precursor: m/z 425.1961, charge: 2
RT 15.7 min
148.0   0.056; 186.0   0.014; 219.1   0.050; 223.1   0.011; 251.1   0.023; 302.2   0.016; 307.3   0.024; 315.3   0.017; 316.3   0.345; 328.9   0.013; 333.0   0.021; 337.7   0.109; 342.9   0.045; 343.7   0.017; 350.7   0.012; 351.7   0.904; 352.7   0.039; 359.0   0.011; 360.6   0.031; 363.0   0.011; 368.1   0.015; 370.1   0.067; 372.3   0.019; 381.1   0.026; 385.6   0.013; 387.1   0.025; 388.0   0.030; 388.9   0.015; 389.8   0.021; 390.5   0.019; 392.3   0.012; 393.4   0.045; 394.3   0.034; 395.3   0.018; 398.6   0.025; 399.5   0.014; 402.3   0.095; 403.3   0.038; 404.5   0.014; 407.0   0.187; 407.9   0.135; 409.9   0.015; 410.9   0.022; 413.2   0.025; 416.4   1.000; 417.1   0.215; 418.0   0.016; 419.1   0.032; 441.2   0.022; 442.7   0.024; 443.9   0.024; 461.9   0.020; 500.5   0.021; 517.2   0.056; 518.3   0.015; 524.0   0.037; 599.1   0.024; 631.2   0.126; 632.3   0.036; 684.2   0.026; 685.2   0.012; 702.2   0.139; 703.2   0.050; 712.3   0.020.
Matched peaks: 416.4 precursor-H2O²⁺ | 351.7 b6²⁺ | 316.3 b5²⁺ | 417.1 precursor-NH3²⁺ | 702.2 b6 | 631.2 b5 | 370.1 b3-H2O | 148.0 y1 | 517.2 b4 | 219.1 y2 | 703.2 b6 13C | 632.3 b5 13C | 684.2 b6-H2O | 251.1 b2 | 333.0 y3 | 518.3 b4 13C
Rank 1: HIHENAE
Conf.: 99%
Could also be: none found
Bond coverage: 4 of 6; Source protein: Glutamate-pyruvate aminotransferase AlaC (alaC, P77434); Protein positions: 406-412; Measured neutral mass: 848.378 Da

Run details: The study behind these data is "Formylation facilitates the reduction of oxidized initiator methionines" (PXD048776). Organism: Escherichia coli. Conditions of this sample: method: C18 nanoLC, Orbitrap Fusion Lumos, positive mode, DDA CID. The protease used was trypsin. How were the ions fragmented? By CID. The fragment scans are low resolution (about ±0.5 m/z).